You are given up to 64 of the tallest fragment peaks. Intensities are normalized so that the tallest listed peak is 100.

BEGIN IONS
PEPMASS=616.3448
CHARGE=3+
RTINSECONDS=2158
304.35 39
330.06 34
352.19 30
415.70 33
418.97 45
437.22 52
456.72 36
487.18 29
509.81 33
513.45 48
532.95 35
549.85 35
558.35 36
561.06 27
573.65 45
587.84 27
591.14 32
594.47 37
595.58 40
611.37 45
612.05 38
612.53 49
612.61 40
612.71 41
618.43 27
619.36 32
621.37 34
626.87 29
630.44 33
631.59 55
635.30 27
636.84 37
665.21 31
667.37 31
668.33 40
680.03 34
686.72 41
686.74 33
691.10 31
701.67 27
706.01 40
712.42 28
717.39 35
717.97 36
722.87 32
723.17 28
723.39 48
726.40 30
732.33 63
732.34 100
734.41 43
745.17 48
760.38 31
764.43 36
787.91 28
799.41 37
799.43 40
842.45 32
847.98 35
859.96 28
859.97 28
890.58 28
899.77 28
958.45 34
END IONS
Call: KGPNGYDPQFITKLLR (confidence 90%)
Mods: none
Chemical formula: C85H135N23O23
Calculated monoisotopic mass: 1846.0101 Da
Explained intensity: 13%
Bonds covered: 4 of 15
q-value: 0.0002
Protein match: Putative helicase MOV-10 (Mov10, P23249)
Species: Mus musculus
Neutral mass: 1846.013 Da
Order not fixed by the main ion series: G2-D7, P8-Q9, F10-I11, T12-R16
Marked peaks: b5-NH3 (437.22), y9²⁺ (558.35), y5 (630.44), y12-NH3²⁺ (717.39), b7 (732.34), y15²⁺ (859.97), y7 (890.58)

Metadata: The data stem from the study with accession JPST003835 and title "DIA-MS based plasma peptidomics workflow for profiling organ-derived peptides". The sample is from Mus musculus. Conditions of this sample: material: liver; extract: endogenous peptide extract. The analysis was done without digesting the sample with a protease. Mass spectrometer: timsTOF HT.